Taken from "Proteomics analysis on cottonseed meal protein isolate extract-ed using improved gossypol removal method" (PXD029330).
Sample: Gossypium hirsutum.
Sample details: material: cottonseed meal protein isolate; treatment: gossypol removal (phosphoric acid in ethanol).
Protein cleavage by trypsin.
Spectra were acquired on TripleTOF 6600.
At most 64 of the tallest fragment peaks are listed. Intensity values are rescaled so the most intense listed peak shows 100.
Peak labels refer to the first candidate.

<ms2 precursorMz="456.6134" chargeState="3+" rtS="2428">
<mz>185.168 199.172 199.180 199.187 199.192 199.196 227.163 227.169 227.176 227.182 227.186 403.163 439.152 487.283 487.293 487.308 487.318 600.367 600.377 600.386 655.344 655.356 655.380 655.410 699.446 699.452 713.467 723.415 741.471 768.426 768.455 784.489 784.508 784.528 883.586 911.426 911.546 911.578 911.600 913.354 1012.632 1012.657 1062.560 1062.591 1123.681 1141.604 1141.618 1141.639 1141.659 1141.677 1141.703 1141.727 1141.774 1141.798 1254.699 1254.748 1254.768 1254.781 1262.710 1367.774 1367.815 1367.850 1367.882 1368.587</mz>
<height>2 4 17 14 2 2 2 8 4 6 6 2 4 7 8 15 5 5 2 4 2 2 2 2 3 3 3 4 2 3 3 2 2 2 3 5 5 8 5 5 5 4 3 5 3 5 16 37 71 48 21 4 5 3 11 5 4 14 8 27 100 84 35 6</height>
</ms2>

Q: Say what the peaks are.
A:
y4: 487.293
y5 +I: 600.386
y6 +I: 713.467
y7 +A: 784.508
y8 +V: 883.586
y9 +E: 1012.632
y10 +E: 1141.659
y11 +I: 1254.748
b2 +II: 227.176
b6: 655.356
b7 +I: 768.455
a2: 199.180

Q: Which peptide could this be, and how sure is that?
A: IIEEVAIIPSKR
ID confidence: high, 99%
Other candidates: n/a

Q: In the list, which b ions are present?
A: b2, b6 and b7.